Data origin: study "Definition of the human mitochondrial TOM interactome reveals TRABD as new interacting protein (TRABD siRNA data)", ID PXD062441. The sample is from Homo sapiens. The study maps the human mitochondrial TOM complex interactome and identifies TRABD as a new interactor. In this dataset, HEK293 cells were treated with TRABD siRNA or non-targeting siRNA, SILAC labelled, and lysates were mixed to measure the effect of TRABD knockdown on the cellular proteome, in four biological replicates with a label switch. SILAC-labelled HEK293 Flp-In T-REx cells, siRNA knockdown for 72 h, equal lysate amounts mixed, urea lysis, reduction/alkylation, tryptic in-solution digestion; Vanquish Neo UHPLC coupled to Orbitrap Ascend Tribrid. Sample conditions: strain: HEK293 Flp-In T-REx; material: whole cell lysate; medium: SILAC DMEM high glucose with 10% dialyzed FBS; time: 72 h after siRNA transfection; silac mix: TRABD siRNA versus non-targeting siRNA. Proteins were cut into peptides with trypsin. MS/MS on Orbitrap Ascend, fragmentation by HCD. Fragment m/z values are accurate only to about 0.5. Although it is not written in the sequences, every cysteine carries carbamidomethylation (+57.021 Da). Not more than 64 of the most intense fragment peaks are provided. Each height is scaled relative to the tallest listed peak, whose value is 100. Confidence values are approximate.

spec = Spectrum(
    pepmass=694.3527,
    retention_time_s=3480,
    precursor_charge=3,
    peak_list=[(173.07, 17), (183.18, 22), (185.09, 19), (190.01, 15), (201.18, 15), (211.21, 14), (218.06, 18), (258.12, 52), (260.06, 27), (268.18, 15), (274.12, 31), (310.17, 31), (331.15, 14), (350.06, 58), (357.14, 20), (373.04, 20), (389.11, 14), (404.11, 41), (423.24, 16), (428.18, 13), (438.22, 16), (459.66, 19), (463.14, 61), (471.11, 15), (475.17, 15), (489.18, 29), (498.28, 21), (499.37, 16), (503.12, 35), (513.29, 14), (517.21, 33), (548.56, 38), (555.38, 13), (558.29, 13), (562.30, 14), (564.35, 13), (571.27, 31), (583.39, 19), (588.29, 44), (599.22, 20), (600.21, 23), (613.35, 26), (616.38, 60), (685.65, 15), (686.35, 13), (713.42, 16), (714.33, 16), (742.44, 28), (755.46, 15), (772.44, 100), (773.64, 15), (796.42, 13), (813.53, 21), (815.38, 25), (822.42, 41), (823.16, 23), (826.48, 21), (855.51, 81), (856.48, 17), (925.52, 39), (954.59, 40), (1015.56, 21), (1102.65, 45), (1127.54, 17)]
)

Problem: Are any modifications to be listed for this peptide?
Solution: Yes, modified as follows: a heavy SILAC label on K18.

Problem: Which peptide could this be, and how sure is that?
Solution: VENQENVSNLVIEDTELK(+8) 0.99

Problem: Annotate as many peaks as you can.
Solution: 855.51 y7+, 954.59 y8+, 742.44 y6+, 613.35 y5+, 600.21 b5+, 813.53 b7+, 498.28 y4+, 1127.54 b10+, 856.48 y7+ iso1, 714.33 b6+, 201.18 a2+, 268.18 y2+, 211.21 b2-H2O+, 564.35 b10++, 796.42 b7-NH3+, 686.35 a6+, 555.38 b10-H2O++

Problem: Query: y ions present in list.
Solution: y2, y4, y5, y6, y7 and y8.

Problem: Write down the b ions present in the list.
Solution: b5, b6, b7 and b10.

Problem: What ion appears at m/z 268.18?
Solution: What appears at m/z 268.18 is y2+, namely the last 2 residues (LK), charge 1+.

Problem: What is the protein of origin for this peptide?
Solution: Adenylyl cyclase-associated protein 1 (CAP1, Q01518), residues 331 to 348.